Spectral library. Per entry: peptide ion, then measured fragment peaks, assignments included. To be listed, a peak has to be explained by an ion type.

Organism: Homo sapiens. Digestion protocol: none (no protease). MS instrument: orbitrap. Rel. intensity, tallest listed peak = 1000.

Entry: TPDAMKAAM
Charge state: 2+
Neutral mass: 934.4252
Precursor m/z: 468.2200
# mass/charge,Intensity,Ion
70.066,393,Imm-P
74.061,128,a1
84.082,68,Imm-K-NH3
104.053,85,Imm-M
115.087,12,int. AA-CO
143.082,13,int. AA
150.059,177,y1
159.076,10,int. DA-CO
171.113,180,a2
181.098,16,b2-H2O
185.092,23,int. PD-CO
187.071,17,int. DA
199.108,95,b2
213.087,119,int. PD
221.096,61,y2
260.144,18,int. MK
284.125,25,int. PDA
314.135,55,b3
318.113,16,int. DAM
384.689,15,b8-H2O^2+
385.171,25,b4
402.216,29,y4-H2O
420.228,69,y4
459.214,22,precursor-H2O^2+
543.261,23,int. PDAMK
551.268,63,y5
614.299,21,int. PDAMKA
622.307,115,y6
737.335,157,y7
834.385,1000,y8
//
Match confidence: secure

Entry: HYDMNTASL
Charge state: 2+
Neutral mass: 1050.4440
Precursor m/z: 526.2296
# mass/charge,Intensity,Ion
74.061,201,Imm-T
86.097,855,Imm-L/I
87.056,73,Imm-N
104.053,144,Imm-M
110.072,282,Imm-H
132.102,413,y1
136.076,625,Imm-Y
155.081,45,int. TA-H2O
159.077,41,int. AS
173.092,156,int. TA
201.124,161,y2-H2O
216.097,50,int. NT
219.134,769,y2
301.129,88,b2
398.144,73,b3-H2O
416.154,65,b3
547.193,64,b4
661.238,295,b5
744.277,1000,b6-H2O
762.286,339,b6
833.326,114,b7
//
Match confidence: secure

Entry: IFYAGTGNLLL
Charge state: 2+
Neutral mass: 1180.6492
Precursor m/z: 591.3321
# mass/charge,Intensity,Ion
86.097,1000,Imm-L/I
87.056,11,Imm-N
120.081,47,Imm-F
132.102,93,y1
136.076,22,Imm-Y
233.165,150,a2
245.186,61,y2
261.160,140,b2
382.177,14,int. FYA
424.224,13,b3
692.345,18,b7-H2O
710.351,18,b7
806.383,32,b8-H2O
807.374,52,b8-NH3
824.393,151,b8
937.481,144,b9
//
Match confidence: secure

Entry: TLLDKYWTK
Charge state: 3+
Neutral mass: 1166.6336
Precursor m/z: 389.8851
# mass/charge,Intensity,Ion
84.082,163,Imm-K-NH3
86.097,800,Imm-L/I
129.103,341,y1-H2O
130.087,81,y1-NH3
136.076,36,Imm-Y
147.113,89,y1
187.144,1000,a2
201.124,67,int. LD-CO
215.139,135,b2
229.119,27,int. LD
244.129,36,int. DK
248.161,130,y2
354.693,22,y5-NH3^2+
363.204,41,y5^2+
434.240,152,y3
468.254,42,y7-H2O^2+
520.278,31,int. LDKY
597.306,168,y4
725.399,124,y5
840.426,593,y6
953.508,460,y7
1066.597,62,y8
//
Match confidence: secure

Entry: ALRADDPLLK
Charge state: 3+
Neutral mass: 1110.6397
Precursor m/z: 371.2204
# mass/charge,Intensity,Ion
84.082,39,Imm-K-NH3
86.097,1000,Imm-L/I
129.103,65,y1-H2O
147.113,67,y1
157.134,67,a2
260.197,60,y2
373.281,45,y3
470.335,212,y4
520.808,39,y9^2+
527.294,36,b5
642.321,104,b6
771.422,160,y7
852.465,442,b8
927.530,29,y8
//
Match confidence: secure

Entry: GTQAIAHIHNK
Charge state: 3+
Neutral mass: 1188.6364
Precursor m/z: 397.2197
# mass/charge,Intensity,Ion
84.045,259,Imm-Q-NH3
84.081,502,Imm-K-NH3
86.097,815,Imm-L/I
101.071,282,Imm-Q
110.072,411,Imm-H
129.103,563,y1-H2O
130.086,142,y1-NH3
141.066,268,b2-H2O
147.113,148,y1
159.077,322,b2
261.156,667,y2
416.743,105,y7^2+
511.299,143,y4
648.356,449,y5
719.395,510,y6
832.478,52,y7
903.515,352,y8
1014.550,1000,y9-NH3
//
Match confidence: secure